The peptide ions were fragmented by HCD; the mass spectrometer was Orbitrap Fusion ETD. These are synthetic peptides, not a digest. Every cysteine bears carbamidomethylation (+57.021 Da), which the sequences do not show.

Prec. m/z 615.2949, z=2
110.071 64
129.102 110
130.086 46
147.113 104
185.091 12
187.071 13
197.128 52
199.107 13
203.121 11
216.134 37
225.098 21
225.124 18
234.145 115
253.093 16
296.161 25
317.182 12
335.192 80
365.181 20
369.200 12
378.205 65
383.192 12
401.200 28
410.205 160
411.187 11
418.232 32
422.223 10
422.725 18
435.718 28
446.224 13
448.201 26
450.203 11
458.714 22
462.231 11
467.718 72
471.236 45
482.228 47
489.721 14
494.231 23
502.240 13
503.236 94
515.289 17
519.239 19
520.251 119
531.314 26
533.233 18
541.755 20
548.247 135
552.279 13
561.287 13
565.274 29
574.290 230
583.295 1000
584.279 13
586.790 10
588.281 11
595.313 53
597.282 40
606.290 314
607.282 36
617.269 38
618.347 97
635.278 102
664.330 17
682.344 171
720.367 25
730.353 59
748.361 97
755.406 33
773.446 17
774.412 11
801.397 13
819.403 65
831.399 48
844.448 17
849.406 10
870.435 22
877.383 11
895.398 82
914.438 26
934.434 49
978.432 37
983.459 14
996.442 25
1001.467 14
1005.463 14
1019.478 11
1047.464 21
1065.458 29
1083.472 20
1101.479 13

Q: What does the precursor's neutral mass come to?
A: It is 1228.575 Da, since (m/z − 1.00728) × 2 gives that value.

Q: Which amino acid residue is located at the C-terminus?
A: K, lysine.

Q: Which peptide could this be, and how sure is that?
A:
1. (-17.03)-QIADHSLM(+15.99)TSK (very strong, 99%)

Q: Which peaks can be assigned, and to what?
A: 583.295 -> parent-CH4SO^2, 606.290 -> parent-H2O^2, 682.344 -> y6, 410.205 -> y7^2, 548.247 -> b5, 520.251 -> a5, 234.145 -> y2, 129.102 -> y1-H2O, 147.113 -> y1, 635.278 -> b6, 748.361 -> b7, 618.347 -> y6-CH4SO, 503.236 -> y9^2, 895.398 -> b8, 335.192 -> y3, 467.718 -> y8^2, 819.403 -> y7, 378.205 -> y7-CH4SO^2, 110.071 -> immonium H, 730.353 -> b7-H2O, 595.313 -> y5, 197.128 -> a2, 934.434 -> y8, 831.399 -> b8-CH4SO, 482.228 -> y4, 130.086 -> y1-NH3, 471.236 -> y9-CH4SO^2, 617.269 -> b6-H2O, 978.432 -> b9-H2O, 216.134 -> y2-H2O, 607.282 -> a6, 755.406 -> y7-CH4SO, 418.232 -> y4-CH4SO, 1065.458 -> b10-H2O, 435.718 -> y8-CH4SO^2, 401.200 -> y7-H2O^2, 531.314 -> y5-CH4SO, 448.201 -> b8^2, 296.161 -> b3, 996.442 -> b9, 720.367 -> a7, 494.231 -> y9-H2O^2, 458.714 -> y8-H2O^2, 870.435 -> y8-CH4SO, 225.098 -> internal-HS, 1083.472 -> b10, 533.233 -> b10-H2O^2, 225.124 -> b2, 664.330 -> y6-H2O, 253.093 -> internal-DH, 489.721 -> b9-H2O^2, 1005.463 -> y9, 801.397 -> y7-H2O, 187.071 -> internal-AD, 317.182 -> y3-H2O, 383.192 -> a4, 1019.478 -> b10-CH4SO, 877.383 -> b8-H2O, 411.187 -> b4

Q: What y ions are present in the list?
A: y1, y2, y3, y4, y5, y6, y7, y8 and y9.

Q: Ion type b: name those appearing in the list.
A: b2, b3, b4, b5, b6, b7, b8, b9 and b10.

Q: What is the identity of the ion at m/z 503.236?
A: The signal at m/z 503.236 is annotated y9^2: the last 9 residues (ADHSLMTSK), charge 2+.